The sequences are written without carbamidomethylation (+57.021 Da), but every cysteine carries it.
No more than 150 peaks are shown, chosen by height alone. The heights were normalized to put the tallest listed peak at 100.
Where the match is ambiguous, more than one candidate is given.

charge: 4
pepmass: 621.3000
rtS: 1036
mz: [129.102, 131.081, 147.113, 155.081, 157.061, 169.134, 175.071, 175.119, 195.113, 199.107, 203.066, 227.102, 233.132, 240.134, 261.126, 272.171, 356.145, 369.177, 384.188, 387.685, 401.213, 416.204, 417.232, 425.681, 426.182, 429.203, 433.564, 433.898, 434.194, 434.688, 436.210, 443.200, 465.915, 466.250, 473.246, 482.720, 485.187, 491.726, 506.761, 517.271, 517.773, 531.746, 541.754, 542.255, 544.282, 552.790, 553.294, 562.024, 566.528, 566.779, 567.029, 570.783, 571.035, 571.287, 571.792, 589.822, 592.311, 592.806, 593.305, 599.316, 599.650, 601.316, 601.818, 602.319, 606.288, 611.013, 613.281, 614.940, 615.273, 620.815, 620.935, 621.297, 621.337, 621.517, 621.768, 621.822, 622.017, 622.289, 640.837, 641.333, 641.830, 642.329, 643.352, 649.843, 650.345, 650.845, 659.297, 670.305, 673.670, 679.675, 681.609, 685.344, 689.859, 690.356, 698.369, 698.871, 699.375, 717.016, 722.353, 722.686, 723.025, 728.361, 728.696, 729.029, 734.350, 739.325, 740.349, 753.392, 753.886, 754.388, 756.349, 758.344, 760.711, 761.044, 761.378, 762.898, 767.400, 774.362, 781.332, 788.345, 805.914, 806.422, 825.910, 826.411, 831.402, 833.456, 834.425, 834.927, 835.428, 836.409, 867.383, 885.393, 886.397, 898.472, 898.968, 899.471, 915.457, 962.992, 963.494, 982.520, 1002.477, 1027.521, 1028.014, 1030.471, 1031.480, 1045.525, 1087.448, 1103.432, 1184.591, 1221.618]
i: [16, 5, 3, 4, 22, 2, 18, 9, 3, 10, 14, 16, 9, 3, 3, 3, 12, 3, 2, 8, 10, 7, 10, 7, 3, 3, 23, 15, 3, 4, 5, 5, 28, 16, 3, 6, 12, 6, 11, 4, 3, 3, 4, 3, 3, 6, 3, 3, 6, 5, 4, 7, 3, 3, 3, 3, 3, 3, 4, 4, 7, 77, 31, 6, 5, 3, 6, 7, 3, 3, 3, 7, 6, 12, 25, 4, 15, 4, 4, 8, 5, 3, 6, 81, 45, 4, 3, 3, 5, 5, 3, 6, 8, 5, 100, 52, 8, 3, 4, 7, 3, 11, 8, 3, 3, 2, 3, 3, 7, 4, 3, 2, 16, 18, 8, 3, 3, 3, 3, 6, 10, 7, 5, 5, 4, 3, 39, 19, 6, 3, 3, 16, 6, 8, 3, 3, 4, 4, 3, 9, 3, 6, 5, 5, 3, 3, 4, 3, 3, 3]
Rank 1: SDPEEEKGSQPPPAAESQSSLRR, 99%
Mods: none | Chemical formula: C101H164N32O41 | Mass error: -0.9 ppm | Intensity explained: 70% | Source protein: Band 4.1-like protein 2 (EPB41L2, O43491) | Location: 39-61 | Order taken from the database: S1-D2, S9-Q10, A15-E16, S17-R22
Ions assigned: 175.119: y1+ | 833.456: y7+ | 417.232: y7++ | 517.271: y9++ | 552.790: y10++ | 601.316: y11++ | 401.213: y11+++ | 649.843: y12++ | 433.564: y12+++ | 698.369: y13++ | 465.915: y13+++ | 805.914: y15++ | 834.425: y16++ | 898.472: y17++ | 599.316: y17+++ | 962.992: y18++ | 1027.521: y19++ | 685.344: y19+++ | 728.361: y20+++ | 760.711: y21+++ | 570.783: y21++++ | 203.066: b2+ | 1087.448: b10+ | 544.282: y10-NH3++ | 1184.591: y11-NH3+ | 592.311: y11-H2O++ | 592.806: y11-NH3++ | 640.837: y12-H2O++ | 641.333: y12-NH3++ | 689.859: y13-NH3++ | 753.392: y14-H2O++ | 753.886: y14-NH3++ | 825.910: y16-NH3++ | 175.071: a2+ | 621.297: p++++ | 195.113: internal-PP | 199.107: internal-PE-CO | 227.102: internal-PE | 240.134: internal-PAA | 356.145: internal-PEE | 369.177: internal-PAAE | 485.187: internal-PEEE | 613.281: internal-PEEEK | 670.305: internal-PEEEKG | 433.898: y12+++ iso1 | 466.250: y13+++ iso1 | 517.773: y9++ iso1 | 553.294: y10++ iso1 | 571.035: y21++++ iso1 | 571.287: y21++++ iso2 | 593.305: y11-NH3++ iso1 | 599.650: y17+++ iso1 | 601.818: y11++ iso1 | 602.319: y11++ iso2 | 641.830: y12-NH3++ iso1 | 642.329: y12-NH3++ iso2 | 650.345: y12++ iso1 | 650.845: y12++ iso2 | 690.356: y13-NH3++ iso1 | 698.871: y13++ iso1 | 699.375: y13++ iso2 | 728.696: y20+++ iso1 | 729.029: y20+++ iso2 | 754.388: y14-NH3++ iso1 | 761.044: y21+++ iso1 | 761.378: y21+++ iso2 | 806.422: y15++ iso1 | 826.411: y16-NH3++ iso1 | 834.927: y16++ iso1 | 835.428: y16++ iso2 | 898.968: y17++ iso1 | 899.471: y17++ iso2 | 963.494: y18++ iso1 | 1028.014: y19++ iso1

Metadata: Origin (species): Homo sapiens. Experimental condition: clinical group: histologically normal; time: fetal; material: testis; extract: basic reversed-phase peptide fractionation; method: basic reversed-phase fractionation, LTQ Orbitrap Elite; fraction: 02. Fragmented by HCD.